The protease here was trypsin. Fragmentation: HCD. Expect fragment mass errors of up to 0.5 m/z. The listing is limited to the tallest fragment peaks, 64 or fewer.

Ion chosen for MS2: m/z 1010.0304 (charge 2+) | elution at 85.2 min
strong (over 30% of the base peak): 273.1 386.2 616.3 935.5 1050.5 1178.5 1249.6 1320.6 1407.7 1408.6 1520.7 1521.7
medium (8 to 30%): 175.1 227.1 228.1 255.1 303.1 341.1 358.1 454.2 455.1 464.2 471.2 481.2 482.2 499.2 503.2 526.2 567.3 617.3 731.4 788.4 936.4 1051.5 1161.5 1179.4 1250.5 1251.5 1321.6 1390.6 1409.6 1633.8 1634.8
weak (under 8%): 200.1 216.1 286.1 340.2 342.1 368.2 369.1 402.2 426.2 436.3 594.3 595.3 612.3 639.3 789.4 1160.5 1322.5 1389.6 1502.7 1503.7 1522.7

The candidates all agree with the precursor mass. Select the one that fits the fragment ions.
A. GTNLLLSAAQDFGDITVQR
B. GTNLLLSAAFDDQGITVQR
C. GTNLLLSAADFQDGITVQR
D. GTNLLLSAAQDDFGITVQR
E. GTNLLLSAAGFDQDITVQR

Which one? A, GTNLLLSAAQDFGDITVQR.

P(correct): 0.99
Fragment matches: 175.1 [y1] | 255.1 [b3-18] | 273.1 [b3] | 286.1 [y2-17] | 303.1 [y2] | 358.1 [a4] | 368.2 [b4-18] | 386.2 [b4] | 402.2 [y3] | 471.2 [a5] | 481.2 [b5-18] | 482.2 [b5-17] | 499.2 [b5] | 503.2 [y4] | 526.2 [y9(2+)] | 594.3 [b6-18] | 612.3 [b6] | 616.3 [y5] | 617.3 [y5 iso1] | 731.4 [y6] | 788.4 [y7] | 789.4 [y7 iso1] | 935.5 [y8] | 936.4 [y8 iso1] | 1050.5 [y9] | 1051.5 [y9 iso1] | 1160.5 [y10-18] | 1161.5 [y10-17] | 1178.5 [y10] | 1179.4 [y10 iso1] | 1249.6 [y11] | 1250.5 [y11 iso1] | 1320.6 [y12] | 1321.6 [y12 iso1] | 1389.6 [y13-18] | 1390.6 [y13-17] | 1407.7 [y13] | 1408.6 [y13 iso1] | 1502.7 [y14-18] | 1520.7 [y14] | 1521.7 [y14 iso1] | 1633.8 [y15] | 1634.8 [y15 iso1]